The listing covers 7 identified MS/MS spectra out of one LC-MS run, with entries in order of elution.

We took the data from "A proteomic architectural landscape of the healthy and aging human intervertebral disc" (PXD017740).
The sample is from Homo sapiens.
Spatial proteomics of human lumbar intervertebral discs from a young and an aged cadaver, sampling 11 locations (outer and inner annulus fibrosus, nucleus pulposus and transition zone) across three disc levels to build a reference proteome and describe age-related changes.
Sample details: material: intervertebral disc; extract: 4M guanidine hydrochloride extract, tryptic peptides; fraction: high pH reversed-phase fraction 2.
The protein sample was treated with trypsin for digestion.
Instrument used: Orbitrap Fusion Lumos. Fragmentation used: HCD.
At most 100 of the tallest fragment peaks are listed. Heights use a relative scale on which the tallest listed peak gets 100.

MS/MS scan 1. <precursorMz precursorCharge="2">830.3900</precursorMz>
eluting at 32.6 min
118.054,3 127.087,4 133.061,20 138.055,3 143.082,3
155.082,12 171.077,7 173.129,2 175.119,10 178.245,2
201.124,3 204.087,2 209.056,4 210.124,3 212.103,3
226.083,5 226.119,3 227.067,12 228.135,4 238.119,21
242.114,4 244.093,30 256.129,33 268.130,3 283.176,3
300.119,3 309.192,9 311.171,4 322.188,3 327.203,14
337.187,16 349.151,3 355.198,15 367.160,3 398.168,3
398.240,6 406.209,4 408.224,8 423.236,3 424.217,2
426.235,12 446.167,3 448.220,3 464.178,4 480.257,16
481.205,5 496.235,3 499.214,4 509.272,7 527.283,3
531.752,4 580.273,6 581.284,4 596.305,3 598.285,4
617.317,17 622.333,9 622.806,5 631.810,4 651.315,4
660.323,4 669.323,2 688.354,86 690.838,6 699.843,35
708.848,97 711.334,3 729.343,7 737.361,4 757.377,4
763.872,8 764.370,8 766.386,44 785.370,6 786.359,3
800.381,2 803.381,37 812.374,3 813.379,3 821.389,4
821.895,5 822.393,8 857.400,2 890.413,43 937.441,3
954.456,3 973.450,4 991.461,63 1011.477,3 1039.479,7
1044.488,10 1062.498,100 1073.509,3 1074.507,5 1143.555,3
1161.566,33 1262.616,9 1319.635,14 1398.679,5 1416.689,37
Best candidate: DQPGTVATSDAHGTFR 0.99
PTMs: none | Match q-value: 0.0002
Identified fragments:
175.12 → y1
322.19 → y2
423.24 → y3
480.26 → y4
617.32 → y5
688.35 → y6
803.38 → y7
890.41 → y8
991.46 → y9
496.24 → y9 2+
1062.50 → y10
531.75 → y10 2+
1161.57 → y11
581.28 → y11 2+
1262.62 → y12
631.81 → y12 2+
1319.64 → y13
660.32 → y13 2+
1416.69 → y14
708.85 → y14 2+
244.09 → b2
398.17 → b4
499.21 → b5
598.29 → b6
669.32 → b7
857.40 → b9
406.21 → y3-NH3
785.37 → y7-H2O
786.36 → y7-NH3
973.45 → y9-H2O
1044.49 → y10-H2O
1143.56 → y11-H2O
622.81 → y12-H2O 2+
1398.68 → y14-H2O
699.84 → y14-H2O 2+
763.87 → y15-H2O 2+
764.37 → y15-NH3 2+
226.08 → b2-H2O
227.07 → b2-NH3
481.21 → b5-H2O
580.27 → b6-H2O
651.32 → b7-H2O
821.39 → prec-H2O 2+
127.09 → internal PG-CO
155.08 → internal PG
173.13 → internal TV-CO
201.12 → internal TV
226.12 → internal QP
238.12 → internal PGT-H2O
256.13 → internal PGT
355.20 → internal PGTV
426.24 → internal PGTVA
527.28 → internal PGTVAT
821.90 → prec-H2O 2+ iso1
822.39 → prec-H2O 2+ iso2

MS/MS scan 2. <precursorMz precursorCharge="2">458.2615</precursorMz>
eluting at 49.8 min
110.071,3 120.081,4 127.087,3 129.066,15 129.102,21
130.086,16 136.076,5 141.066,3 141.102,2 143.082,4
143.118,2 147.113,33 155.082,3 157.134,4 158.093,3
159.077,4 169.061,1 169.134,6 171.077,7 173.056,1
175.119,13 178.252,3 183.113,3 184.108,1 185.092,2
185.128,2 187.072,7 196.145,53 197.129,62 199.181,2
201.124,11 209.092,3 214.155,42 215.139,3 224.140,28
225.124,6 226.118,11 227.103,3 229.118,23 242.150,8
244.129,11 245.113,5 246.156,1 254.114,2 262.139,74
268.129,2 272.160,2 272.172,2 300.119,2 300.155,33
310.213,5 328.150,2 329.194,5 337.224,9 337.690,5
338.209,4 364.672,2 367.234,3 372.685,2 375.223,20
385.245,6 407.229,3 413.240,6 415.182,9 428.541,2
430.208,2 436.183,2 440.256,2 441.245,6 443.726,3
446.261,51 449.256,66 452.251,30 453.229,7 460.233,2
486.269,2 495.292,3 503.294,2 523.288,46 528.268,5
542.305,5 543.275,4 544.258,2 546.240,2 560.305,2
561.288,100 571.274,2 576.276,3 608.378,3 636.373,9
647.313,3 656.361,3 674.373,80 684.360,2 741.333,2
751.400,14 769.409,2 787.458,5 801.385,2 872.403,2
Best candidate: QLVEALDK 0.99
PTMs: none | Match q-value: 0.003
Identified fragments:
147.11 → y1
262.14 → y2
375.22 → y3
446.26 → y4
674.37 → y6
337.69 → y6 2+
787.46 → y7
242.15 → b2
769.41 → b7
129.10 → y1-H2O
130.09 → y1-NH3
244.13 → y2-H2O
245.11 → y2-NH3
656.36 → y6-H2O
224.14 → b2-H2O
225.12 → b2-NH3
452.25 → b4-H2O
523.29 → b5-H2O
636.37 → b6-H2O
751.40 → b7-H2O
214.16 → a2
449.26 → prec-H2O 2+
157.13 → internal AL-CO
185.13 → internal AL
201.12 → internal VE-CO
229.12 → internal VE
300.16 → internal VEA
413.24 → internal LVEA

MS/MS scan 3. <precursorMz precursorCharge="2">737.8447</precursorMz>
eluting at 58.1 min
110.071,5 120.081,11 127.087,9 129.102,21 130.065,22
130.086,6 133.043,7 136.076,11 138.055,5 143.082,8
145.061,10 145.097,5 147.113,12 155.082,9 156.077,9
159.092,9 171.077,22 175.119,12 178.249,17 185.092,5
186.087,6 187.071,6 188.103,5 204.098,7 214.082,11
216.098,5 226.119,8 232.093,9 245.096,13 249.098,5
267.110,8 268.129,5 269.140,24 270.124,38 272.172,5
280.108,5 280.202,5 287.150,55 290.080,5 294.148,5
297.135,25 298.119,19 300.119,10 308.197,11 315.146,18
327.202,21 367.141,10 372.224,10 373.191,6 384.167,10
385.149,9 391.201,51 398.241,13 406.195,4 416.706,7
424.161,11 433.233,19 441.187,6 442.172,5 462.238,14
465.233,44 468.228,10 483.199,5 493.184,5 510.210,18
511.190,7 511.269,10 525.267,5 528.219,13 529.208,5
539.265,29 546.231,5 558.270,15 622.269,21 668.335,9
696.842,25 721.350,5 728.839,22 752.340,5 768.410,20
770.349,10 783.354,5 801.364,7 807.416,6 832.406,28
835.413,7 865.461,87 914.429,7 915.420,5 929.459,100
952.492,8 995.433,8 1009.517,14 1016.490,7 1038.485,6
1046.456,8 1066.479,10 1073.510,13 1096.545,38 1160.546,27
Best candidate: QWSGSPPIC[Carbamidomethyl]APM[Oxidation]K 0.99
PTMs: carbamidomethylation on C9 and oxidation on M12 | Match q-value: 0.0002
Identified fragments:
147.11 → y1
294.15 → y2
391.20 → y3
462.24 → y4
622.27 → y5
832.41 → y7
416.71 → y7 2+
929.46 → y8
465.23 → y8 2+
1016.49 → y9
1073.51 → y10
1160.55 → y11
315.15 → b2
546.23 → b5
129.10 → y1-H2O
130.09 → y1-NH3
327.20 → y3-CH4SO
373.19 → y3-H2O
398.24 → y4-CH4SO
558.27 → y5-CH4SO
768.41 → y7-CH4SO
865.46 → y8-CH4SO
433.23 → y8-CH4SO 2+
952.49 → y9-CH4SO
1009.52 → y10-CH4SO
1096.55 → y11-CH4SO
297.14 → b2-H2O
298.12 → b2-NH3
384.17 → b3-H2O
385.15 → b3-NH3
441.19 → b4-H2O
442.17 → b4-NH3
528.22 → b5-H2O
529.21 → b5-NH3
835.41 → b8-H2O
995.43 → b9-H2O
1066.48 → b10-H2O
287.15 → a2
728.84 → prec-H2O 2+
145.06 → internal SG
185.09 → internal SP
214.08 → internal SGS-H2O
232.09 → internal SGS
245.10 → internal PM[Oxidation]
308.20 → internal PPI
468.23 → internal PPIC[Carbamidomethyl]
539.27 → internal PPIC[Carbamidomethyl]A
133.04 → imm C(cam)
159.09 → imm W

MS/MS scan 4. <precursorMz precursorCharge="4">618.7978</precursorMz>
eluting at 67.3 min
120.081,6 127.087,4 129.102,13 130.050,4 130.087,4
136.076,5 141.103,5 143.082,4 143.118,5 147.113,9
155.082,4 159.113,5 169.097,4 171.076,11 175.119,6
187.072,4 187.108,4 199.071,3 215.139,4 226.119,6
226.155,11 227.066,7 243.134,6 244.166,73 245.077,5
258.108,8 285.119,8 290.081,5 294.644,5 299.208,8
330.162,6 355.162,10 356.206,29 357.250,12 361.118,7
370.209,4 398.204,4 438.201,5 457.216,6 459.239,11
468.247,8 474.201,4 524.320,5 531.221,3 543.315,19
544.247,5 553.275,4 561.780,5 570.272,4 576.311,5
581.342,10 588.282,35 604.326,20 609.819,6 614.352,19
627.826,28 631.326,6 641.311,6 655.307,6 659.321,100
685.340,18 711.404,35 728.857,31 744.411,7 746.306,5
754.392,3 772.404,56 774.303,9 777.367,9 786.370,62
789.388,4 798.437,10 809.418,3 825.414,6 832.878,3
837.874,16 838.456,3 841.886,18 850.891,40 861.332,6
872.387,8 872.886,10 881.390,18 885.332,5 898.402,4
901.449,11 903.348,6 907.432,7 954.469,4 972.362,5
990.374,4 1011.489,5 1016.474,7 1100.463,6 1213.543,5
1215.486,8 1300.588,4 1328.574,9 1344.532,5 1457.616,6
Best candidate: KGIC[Carbamidomethyl]EALEDSDGRQDSPAGELPK 0.99
PTMs: carbamidomethylation on C4 | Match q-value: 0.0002
Identified fragments:
147.11 → y1
244.17 → y2
357.25 → y3
543.32 → y5
614.35 → y6
711.40 → y7
356.21 → y7 2+
798.44 → y8
627.83 → y12 2+
685.34 → y13 2+
728.86 → y14 2+
786.37 → y15 2+
850.89 → y16 2+
907.43 → y17 2+
544.25 → y20 4+
299.21 → b3
459.24 → b4
588.28 → b5
294.64 → b5 2+
659.32 → b6
330.16 → b6 2+
772.40 → b7
901.45 → b8
1016.47 → b9
837.87 → b15 2+
881.39 → b16 2+
129.10 → y1-H2O
130.09 → y1-NH3
226.16 → y2-H2O
777.37 → y15-H2O 2+
841.89 → y16-H2O 2+
169.10 → b2-NH3
141.10 → b3-H2O 2+
570.27 → b5-H2O
641.31 → b6-H2O
754.39 → b7-H2O
872.39 → b16-H2O 2+
631.33 → a6
744.41 → a7
187.07 → internal GE
215.14 → internal LE-CO
226.12 → internal PAG
227.07 → internal ED-H2O
243.13 → internal LE
245.08 → internal ED
258.11 → internal AGE
290.08 → internal C[Carbamidomethyl]E
355.16 → internal PAGE
361.12 → internal C[Carbamidomethyl]EA
457.22 → internal DGRQ
468.25 → internal PAGEL
474.20 → internal IC[Carbamidomethyl]EA
872.89 → b16-H2O 2+ iso1

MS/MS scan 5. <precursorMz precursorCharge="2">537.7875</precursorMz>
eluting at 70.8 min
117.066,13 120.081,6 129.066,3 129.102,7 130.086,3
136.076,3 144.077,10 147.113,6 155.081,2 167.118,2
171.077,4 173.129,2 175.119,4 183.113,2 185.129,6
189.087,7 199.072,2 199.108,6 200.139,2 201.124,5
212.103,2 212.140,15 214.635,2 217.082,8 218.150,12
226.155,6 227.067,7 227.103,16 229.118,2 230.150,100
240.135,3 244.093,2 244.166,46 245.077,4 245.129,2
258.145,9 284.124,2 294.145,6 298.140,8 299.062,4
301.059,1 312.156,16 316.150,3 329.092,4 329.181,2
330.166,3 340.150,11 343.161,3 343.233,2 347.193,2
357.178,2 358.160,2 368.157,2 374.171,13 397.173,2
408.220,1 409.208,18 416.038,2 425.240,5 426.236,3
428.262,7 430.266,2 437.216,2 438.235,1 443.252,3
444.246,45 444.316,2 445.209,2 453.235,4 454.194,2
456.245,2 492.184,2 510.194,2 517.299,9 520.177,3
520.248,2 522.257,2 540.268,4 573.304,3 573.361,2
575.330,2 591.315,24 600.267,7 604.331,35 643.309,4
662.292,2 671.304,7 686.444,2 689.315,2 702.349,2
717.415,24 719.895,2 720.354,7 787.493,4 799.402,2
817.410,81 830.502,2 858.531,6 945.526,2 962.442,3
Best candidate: EDLLSSSVPK 0.99
PTMs: none | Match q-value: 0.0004
Identified fragments:
147.11 → y1
244.17 → y2
343.23 → y3
430.27 → y4
517.30 → y5
604.33 → y6
717.42 → y7
830.50 → y8
945.53 → y9
245.08 → b2
358.16 → b3
129.10 → y1-H2O
130.09 → y1-NH3
226.16 → y2-H2O
227.07 → b2-H2O
340.15 → b3-H2O
453.24 → b4-H2O
540.27 → b5-H2O
217.08 → a2
330.17 → a3

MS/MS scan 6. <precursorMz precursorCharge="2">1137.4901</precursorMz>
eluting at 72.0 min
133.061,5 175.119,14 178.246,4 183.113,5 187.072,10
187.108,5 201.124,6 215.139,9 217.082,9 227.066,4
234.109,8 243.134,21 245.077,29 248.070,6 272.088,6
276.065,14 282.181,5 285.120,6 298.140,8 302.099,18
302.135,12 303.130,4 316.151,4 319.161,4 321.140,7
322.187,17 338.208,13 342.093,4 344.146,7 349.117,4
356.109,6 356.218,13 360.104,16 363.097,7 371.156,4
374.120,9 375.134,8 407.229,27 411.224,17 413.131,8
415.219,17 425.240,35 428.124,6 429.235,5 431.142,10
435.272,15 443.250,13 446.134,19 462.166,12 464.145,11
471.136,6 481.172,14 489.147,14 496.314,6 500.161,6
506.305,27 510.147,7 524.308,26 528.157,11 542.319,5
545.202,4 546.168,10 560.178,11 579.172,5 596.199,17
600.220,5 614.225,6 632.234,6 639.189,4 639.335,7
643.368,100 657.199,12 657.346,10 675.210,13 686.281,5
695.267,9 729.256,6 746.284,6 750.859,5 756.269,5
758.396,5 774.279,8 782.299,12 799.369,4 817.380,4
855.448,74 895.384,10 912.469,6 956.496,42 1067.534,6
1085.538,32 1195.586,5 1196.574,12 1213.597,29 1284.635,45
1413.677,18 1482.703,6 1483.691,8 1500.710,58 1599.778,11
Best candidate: GEDEDEVSEAQETPDHAIFR 0.99
PTMs: none | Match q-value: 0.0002
Identified fragments:
175.12 → y1
322.19 → y2
435.27 → y3
506.31 → y4
643.37 → y5
758.40 → y6
855.45 → y7
956.50 → y8
1085.54 → y9
1213.60 → y10
1284.64 → y11
1413.68 → y12
1500.71 → y13
750.86 → y13 2+
1599.78 → y14
187.07 → b2
302.10 → b3
431.14 → b4
546.17 → b5
675.21 → b6
774.28 → b7
1067.53 → y9-H2O
1195.59 → y10-H2O
1196.57 → y10-NH3
1482.70 → y13-H2O
1483.69 → y13-NH3
413.13 → b4-H2O
528.16 → b5-H2O
657.20 → b6-H2O
756.27 → b7-H2O
746.28 → a7
187.11 → internal VS
217.08 → internal SE
227.07 → internal ED-H2O
245.08 → internal ED
298.14 → internal EVS-H2O
316.15 → internal EVS
342.09 → internal DED-H2O
344.15 → internal DEV
356.11 → internal EDE-H2O
360.10 → internal DED
374.12 → internal EDE
489.15 → internal EDED

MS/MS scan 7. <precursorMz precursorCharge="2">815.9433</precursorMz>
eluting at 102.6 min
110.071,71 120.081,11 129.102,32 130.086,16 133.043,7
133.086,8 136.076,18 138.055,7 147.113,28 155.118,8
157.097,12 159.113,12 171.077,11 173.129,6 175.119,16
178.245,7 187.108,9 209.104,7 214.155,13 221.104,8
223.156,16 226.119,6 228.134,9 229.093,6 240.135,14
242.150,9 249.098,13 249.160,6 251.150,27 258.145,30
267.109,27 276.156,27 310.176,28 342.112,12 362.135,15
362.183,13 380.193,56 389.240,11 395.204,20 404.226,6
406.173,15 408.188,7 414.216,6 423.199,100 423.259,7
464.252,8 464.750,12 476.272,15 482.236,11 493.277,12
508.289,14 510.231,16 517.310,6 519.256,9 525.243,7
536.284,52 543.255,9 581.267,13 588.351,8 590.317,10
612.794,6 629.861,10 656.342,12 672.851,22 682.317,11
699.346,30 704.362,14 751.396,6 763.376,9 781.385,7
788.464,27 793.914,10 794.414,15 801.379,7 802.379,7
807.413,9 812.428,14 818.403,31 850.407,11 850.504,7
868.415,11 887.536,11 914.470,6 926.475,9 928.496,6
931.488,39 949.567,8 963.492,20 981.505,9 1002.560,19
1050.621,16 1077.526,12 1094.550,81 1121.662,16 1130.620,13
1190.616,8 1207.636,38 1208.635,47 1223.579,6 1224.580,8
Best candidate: DGSLHATVSIINIYK 0.99
PTMs: none | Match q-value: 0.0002
Identified fragments:
147.11 → y1
310.18 → y2
423.26 → y3
850.50 → y7
949.57 → y8
1050.62 → y9
1121.66 → y10
629.86 → y11 2+
510.23 → b5
581.27 → b6
682.32 → b7
781.39 → b8
868.42 → b9
981.51 → b10
1208.64 → b12
129.10 → y1-H2O
130.09 → y1-NH3
763.38 → b8-H2O
850.41 → b9-H2O
963.49 → b10-H2O
1190.62 → b12-H2O
482.24 → a5
240.14 → internal GSL-H2O
258.15 → internal GSL
395.20 → internal GSLH
110.07 → imm H
136.08 → imm Y